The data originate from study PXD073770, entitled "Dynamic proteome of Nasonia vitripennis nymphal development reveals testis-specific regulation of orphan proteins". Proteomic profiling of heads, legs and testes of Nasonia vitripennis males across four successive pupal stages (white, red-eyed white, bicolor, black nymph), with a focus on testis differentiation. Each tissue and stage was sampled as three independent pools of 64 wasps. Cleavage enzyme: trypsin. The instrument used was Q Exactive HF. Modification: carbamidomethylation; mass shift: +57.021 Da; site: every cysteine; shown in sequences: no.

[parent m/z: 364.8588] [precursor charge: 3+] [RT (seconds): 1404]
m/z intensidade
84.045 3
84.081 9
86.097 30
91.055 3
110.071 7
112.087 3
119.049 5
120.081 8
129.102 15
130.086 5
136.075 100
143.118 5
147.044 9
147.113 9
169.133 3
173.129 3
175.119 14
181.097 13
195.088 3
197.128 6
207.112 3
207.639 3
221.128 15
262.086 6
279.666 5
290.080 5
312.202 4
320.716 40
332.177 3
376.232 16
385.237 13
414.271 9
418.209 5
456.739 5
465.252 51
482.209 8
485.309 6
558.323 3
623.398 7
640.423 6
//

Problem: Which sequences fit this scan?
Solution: YCEPVIRR (almost certain)

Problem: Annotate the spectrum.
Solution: 84.045 immonium E-H2O, 86.097 immonium L/I, 112.087 immonium R-NH3, 136.075 immonium Y, 169.133 internal PV-CO, 175.119 y1, 197.128 internal PV, 262.086 internal CE-CO, 290.080 internal CE, 312.202 y5-NH3++, 320.716 y5++, 376.232 y6-H2O++, 385.237 y6++, 456.739 y7-NH3++, 465.252 y7++, 623.398 y5-NH3, 640.423 y5

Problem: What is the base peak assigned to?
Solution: mz=136.075; ion=immonium Y; description=the immonium ion of tyrosine

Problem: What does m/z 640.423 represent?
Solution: m/z: 640.423 | Ion: y5 | Description: the last 5 residues (PVIRR), charge 1+

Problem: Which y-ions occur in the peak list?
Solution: y1, y5, y6 and y7.